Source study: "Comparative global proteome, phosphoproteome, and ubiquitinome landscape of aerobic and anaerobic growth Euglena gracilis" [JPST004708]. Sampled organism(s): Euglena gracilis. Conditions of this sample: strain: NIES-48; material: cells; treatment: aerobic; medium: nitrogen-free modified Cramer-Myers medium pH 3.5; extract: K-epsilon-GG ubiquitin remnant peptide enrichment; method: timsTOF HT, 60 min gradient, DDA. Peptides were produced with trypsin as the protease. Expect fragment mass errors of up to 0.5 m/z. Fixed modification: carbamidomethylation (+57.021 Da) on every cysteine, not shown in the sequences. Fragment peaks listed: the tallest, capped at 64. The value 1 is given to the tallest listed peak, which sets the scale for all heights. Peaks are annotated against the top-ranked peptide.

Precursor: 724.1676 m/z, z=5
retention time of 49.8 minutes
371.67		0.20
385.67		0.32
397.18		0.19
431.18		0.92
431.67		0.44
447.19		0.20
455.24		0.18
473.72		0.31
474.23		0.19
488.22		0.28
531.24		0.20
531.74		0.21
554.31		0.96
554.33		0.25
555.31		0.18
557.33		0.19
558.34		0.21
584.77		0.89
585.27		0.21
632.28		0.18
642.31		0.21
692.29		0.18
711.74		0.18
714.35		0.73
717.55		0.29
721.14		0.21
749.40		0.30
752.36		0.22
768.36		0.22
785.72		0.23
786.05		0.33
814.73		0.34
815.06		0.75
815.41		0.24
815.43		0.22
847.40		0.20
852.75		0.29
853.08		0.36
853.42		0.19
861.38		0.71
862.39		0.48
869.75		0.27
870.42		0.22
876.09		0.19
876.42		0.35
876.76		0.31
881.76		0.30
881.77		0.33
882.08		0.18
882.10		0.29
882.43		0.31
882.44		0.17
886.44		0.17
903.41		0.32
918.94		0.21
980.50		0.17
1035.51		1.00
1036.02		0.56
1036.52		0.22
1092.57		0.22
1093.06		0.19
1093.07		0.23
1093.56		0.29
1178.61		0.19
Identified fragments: y3 at 397.18, y7 at 903.41, y9(2+) at 584.77, y10(2+) at 642.31, y17(2+) at 1035.51, y19(3+) at 752.36, y20(2+) at 1178.61, y20(3+) at 786.05, y21(3+) at 815.06, y22(3+) at 853.08, y23(3+) at 881.77, b4 at 455.24, b5 at 554.31, b6 at 714.35, b7 at 861.38, b7(2+) at 431.18, b9(2+) at 531.24, y7-NH3 or y14(2+) at 886.44, b7 13C at 862.39
Peptide call: VQRAVCM(+15.99)ISNSTAIAEVFARIDHKFDLMYSK
Probability: 0.99
Elemental formula: C158H254N44O47S3; Precursor mass error: +0.4 ppm; Bond coverage: 14 of 30; Precursor neutral mass: 3615.802 Da; Order not fixed by the main ion series: V1-A4, A13-I14, A15-I21, H23-K24, F25-M28, Y29-K31